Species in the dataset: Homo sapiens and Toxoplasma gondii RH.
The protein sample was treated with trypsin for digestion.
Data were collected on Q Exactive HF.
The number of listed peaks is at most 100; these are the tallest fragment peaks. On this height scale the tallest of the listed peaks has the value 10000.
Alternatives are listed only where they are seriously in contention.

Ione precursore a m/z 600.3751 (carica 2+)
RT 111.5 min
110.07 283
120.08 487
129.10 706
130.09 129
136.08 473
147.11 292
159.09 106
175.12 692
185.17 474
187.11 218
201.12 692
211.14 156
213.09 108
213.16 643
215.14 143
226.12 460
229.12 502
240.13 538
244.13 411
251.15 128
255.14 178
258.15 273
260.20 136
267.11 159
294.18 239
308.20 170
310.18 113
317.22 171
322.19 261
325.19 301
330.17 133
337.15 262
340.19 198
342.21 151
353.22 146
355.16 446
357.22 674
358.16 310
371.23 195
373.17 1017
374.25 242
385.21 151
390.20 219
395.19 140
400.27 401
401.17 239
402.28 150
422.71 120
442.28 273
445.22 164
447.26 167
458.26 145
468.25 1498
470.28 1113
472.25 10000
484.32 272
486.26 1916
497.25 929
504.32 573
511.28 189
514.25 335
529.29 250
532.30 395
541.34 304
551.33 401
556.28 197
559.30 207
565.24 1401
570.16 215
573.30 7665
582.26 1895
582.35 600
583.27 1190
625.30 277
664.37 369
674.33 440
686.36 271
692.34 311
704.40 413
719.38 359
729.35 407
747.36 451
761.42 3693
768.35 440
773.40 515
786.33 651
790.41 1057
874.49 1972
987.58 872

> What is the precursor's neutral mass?
1198.736 Da. Working: subtract the proton mass 1.00728 from the m/z, then multiply by 2.

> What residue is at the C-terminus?
Residue: lysine (K).

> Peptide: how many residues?
Its length is 12 residues.

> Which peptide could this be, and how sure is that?
#1 VLLLGATSQGLK | confident

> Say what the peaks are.
129.10: y1-18; 130.09: y1-17; 147.11: y1; 185.17: a2; 213.16: b2; 260.20: y2; 317.22: y3; 532.30: y5; 704.40: y7; 761.42: y8; 874.49: y9; 987.58: y10

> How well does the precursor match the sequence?
Calculation gives m/z 600.3715, hence an error of +5.9 ppm.